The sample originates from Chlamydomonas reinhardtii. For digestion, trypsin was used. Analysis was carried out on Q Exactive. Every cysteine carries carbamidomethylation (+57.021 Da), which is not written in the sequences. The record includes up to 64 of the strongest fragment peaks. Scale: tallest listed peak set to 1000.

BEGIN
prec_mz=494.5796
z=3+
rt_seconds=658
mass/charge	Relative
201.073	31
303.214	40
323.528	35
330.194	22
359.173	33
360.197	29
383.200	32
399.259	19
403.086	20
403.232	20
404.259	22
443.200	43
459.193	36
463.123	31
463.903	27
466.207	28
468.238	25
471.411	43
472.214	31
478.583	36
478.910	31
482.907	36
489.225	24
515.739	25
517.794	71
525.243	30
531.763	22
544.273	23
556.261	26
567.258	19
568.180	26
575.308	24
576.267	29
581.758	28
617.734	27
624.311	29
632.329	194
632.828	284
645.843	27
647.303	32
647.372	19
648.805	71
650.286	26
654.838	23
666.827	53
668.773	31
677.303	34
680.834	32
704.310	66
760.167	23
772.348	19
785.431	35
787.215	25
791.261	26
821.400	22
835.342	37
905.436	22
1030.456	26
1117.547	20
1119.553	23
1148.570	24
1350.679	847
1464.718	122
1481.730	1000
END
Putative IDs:
1) MSGGDHLHSGTVVGK - 90%
Cleavages seen: 5 of 14 | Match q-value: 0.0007 | Neutral mass: 1480.717 Da | Residues whose order the peaks leave open: H6-H8, S9-K15
Fragment matches: y7 = 647.372, y10++ = 517.794, y11++ = 575.308, y13++ = 632.329, y14 = 1350.679, b8 = 835.342, y14-H2O++ = 666.827, b2-H2O = 201.073, p = 1481.730, y13++ isotope = 632.828